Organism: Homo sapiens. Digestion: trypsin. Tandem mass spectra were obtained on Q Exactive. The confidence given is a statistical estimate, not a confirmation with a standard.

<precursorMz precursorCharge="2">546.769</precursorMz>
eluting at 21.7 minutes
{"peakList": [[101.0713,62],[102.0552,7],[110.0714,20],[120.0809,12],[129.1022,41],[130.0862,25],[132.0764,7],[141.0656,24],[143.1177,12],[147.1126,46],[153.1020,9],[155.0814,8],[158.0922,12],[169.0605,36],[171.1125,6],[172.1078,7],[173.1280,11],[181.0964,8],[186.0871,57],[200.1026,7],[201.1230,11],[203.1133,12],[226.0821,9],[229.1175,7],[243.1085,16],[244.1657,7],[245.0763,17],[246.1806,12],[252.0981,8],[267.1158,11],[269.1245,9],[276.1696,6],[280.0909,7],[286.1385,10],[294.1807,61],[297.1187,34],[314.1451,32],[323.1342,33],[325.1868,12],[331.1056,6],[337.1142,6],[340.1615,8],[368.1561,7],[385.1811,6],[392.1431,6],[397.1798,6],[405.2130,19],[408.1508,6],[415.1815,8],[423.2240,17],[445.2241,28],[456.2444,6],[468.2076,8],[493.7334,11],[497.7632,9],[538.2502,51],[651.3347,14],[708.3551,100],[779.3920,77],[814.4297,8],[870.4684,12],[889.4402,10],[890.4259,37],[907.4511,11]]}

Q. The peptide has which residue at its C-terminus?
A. Arginine, symbol R.

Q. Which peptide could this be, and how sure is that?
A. QGQQITMMR
ID confidence: highly likely, 95%

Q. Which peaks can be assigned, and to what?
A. 101.0713 -> a1, 158.0922 -> a2, 169.0605 -> b2-NH3, 186.0871 -> b2, 297.1187 -> b3-NH3, 314.1451 -> b3, 445.2241 -> y7-H2O²⁺, 538.2502 -> y4, 651.3347 -> y5, 779.3920 -> y6, 889.4402 -> y7-H2O, 890.4259 -> y7-NH3, 907.4511 -> y7

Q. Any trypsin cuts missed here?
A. None were missed.